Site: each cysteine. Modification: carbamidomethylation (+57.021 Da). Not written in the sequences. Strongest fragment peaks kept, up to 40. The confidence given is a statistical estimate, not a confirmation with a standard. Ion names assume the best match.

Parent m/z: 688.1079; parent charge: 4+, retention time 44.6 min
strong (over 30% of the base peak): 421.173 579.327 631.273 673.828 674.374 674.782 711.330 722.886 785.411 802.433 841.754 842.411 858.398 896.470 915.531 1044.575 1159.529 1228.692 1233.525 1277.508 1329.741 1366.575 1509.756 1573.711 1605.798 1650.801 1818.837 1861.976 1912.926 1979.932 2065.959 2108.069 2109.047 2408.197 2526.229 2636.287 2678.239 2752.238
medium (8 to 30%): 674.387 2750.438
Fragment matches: y5 674.387, y7 915.531, y8 1044.575, y9²⁺ 579.327, y10 1228.692, y11 1329.741, y12²⁺ 722.886, y17 2109.047, y20 2408.197, y21³⁺ 841.754, y22 2636.287, y6-NH3 785.411
Potential peptides:
  LLDEAVKEEDYDTALEIQEEIKR	high
Modified residues: none
Elemental formula: C119H193N29O45
Calculated mass: 2748.3705 Da
Intensity explained: 30%
Cleavages seen: 11 of 22
Protein's organism: Chryseobacterium nematophagum
Neutral mass: 2748.402 Da
Order not fixed by the main ion series: E4-V6, K7-Y11, I17-Q18, E19-R23

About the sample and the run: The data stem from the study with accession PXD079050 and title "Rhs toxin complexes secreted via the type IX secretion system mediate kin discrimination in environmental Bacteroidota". The sample derives from Chryseobacterium nematophagum. Conditions of this sample: material: culture supernatant (secreted proteins); time: overnight culture; extract: TCA precipitation. Enzyme: trypsin. Acquisition was done on timsTOF HT.